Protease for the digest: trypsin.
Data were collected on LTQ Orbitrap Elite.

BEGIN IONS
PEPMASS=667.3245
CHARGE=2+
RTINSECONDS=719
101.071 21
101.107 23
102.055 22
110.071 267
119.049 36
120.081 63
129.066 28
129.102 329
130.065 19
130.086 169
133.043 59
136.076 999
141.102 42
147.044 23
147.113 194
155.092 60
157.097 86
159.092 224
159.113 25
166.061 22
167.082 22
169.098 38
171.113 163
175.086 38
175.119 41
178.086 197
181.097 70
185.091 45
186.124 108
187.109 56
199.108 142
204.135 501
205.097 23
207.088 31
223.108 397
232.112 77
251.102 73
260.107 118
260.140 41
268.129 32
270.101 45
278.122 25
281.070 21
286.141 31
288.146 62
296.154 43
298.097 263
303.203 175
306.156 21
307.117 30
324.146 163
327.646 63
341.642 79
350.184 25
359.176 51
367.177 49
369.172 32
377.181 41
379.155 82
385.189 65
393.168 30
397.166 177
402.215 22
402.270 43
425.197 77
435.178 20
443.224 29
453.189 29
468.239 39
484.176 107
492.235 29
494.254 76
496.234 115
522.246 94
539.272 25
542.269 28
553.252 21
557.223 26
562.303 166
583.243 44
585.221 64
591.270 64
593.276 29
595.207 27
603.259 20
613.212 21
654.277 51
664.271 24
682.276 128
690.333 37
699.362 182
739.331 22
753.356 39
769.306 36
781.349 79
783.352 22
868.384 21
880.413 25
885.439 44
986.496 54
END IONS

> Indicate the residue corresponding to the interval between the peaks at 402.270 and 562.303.
Gap: 160.033 | Match: cysteine (C) with carbamidomethylation | Residue mass: 160.031

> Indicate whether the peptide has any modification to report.
The answer is yes: carbamidomethylation on C7.

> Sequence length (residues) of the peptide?
The peptide has 11 residues.

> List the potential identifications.
- YSPTWHC[Carbamidomethyl]VVGK (99%)

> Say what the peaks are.
y1+ = 147.113 | y2+ = 204.135 | y3+ = 303.203 | y4+ = 402.270 | y5+ = 562.303 | y6+ = 699.362 | y6++ = 350.184 | y7+ = 885.439 | y7++ = 443.224 | y8+ = 986.496 | y9++ = 542.269 | b2+ = 251.102 | y1-H2O+ = 129.102 | y1-NH3+ = 130.086 | y2-H2O+ = 186.124 | y2-NH3+ = 187.109 | a2+ = 223.108 | int VG = 157.097 | int SP-H2O = 167.082 | int PT-CO = 171.113 | int PT-H2O = 181.097 | int SP = 185.091 | int PT = 199.108 | int C[Carbamidomethyl]V-CO = 232.112 | int C[Carbamidomethyl]V = 260.107 | int SPT-H2O = 268.129 | int HC[Carbamidomethyl]-CO = 270.101 | int SPT = 286.141 | int HC[Carbamidomethyl] = 298.097 | int WH = 324.146 | int C[Carbamidomethyl]VV = 359.176 | int PTW-H2O = 367.177 | int PTW = 385.189 | int HC[Carbamidomethyl]V = 397.166 | int WHC[Carbamidomethyl] = 484.176 | int HC[Carbamidomethyl]VV = 496.234 | int PTWH = 522.246 | int WHC[Carbamidomethyl]V = 583.243 | int TWHC[Carbamidomethyl] = 585.221 | int PTWHC[Carbamidomethyl] = 682.276 | int PTWHC[Carbamidomethyl]V = 781.349 | imm(K) = 101.107 | imm(H) = 110.071 | imm(C(cam)) = 133.043 | imm(Y) = 136.076 | imm(W) = 159.092

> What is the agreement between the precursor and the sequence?
From the calculated m/z, 667.3215, an error of +4.5 ppm follows.

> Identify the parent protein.
Dynein light chain (CLF_108369, G7YRK2, Clonorchis sinensis), residues 50 to 60.

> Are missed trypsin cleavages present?
No missed sites.

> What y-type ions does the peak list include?
y1, y2, y3, y4, y5, y6, y7, y8 and y9.